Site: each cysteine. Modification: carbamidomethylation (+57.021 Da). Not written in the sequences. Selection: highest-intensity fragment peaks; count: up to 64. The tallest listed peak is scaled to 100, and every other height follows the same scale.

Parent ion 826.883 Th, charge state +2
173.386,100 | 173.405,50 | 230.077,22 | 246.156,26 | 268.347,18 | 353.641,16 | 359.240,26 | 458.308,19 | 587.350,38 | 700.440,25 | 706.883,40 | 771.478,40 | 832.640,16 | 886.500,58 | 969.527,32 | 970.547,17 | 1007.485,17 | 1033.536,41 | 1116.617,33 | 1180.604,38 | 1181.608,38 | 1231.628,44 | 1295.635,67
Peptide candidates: {"DNQDFM[Oxidation]DALEVIAR": "near certain, 99%"}
Mods: oxidation on M6 | Monoisotopic mass: 1651.7512 Da | Intensity explained: 59% | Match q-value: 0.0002 | Protein: Transcription termination/antitermination protein NusA (nusA, A0A0D8FWS4) | Organism: Ferrimicrobium acidiphilum | Residues whose order the peaks leave open: D1-N2, A13-R14
Annotation:
1295.635	y11+
886.500	y8+
1231.628	y11-CH4SO+
1033.536	y9+
771.478	y7+
587.350	y5+
1181.608	y10+ 13C
1180.604	y10+
359.240	y3+
246.156	y2+
700.440	y6+
230.077	b2+
458.308	y4+

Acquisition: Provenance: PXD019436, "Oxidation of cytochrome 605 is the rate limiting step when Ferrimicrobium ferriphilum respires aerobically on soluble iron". Origin (species): Ferrimicrobium acidiphilum DSM 19497. Conditions of this sample: run type: fraction series; strain: DSM 19497; material: cells; fraction: basic reverse phase fraction 07. The peptides come from proteins digested with trypsin. Instrument used: Orbitrap Fusion. Fragmentation used: HCD.